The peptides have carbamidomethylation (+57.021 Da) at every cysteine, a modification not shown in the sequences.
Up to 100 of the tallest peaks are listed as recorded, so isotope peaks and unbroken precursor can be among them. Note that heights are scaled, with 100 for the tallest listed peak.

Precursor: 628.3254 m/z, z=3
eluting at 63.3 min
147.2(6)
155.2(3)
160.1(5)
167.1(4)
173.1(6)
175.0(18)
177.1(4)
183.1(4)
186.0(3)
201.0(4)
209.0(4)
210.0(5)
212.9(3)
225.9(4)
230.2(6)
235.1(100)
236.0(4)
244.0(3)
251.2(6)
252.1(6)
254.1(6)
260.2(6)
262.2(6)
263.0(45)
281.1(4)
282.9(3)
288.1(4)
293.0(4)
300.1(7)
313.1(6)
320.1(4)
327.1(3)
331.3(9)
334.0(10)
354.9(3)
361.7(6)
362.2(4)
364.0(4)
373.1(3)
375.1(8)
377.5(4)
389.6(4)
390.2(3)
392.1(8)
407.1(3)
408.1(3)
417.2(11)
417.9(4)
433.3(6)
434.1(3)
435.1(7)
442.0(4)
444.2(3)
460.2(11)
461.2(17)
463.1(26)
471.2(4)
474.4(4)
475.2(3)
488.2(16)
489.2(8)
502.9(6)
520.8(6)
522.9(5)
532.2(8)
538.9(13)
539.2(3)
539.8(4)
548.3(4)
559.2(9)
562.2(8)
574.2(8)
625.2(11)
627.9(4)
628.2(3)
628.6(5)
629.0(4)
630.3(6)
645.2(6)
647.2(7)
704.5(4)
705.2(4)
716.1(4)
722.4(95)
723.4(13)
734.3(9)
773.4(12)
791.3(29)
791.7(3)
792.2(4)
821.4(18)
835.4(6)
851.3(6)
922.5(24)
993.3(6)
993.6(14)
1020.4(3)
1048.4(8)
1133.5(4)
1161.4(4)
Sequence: [Gln->pyro-Glu]-QVLHADSGPCLPHLLSR 99%
Calculated mass: 1881.9520 Da
Mass error: +1.3 ppm
Matched intensity: 29%
Residues the ladder does not order: Q1-H4, P9-C10, L15-S16
Marked peaks:
175.0 → y1
375.1 → y3
488.2 → y4
625.2 → y5
722.4 → y6
835.4 → y7
461.2 → b4
532.2 → b5
647.2 → b6
734.3 → b7
791.3 → b8
1048.4 → b10
1161.4 → b11
244.0 → y2-H2O
471.2 → y4-NH3
444.2 → b4-NH3
723.4 → y6 isotope

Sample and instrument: The peptides come from proteins digested with trypsin. Precursor fragmentation: HCD. Fragment m/z values are accurate only to about 0.5.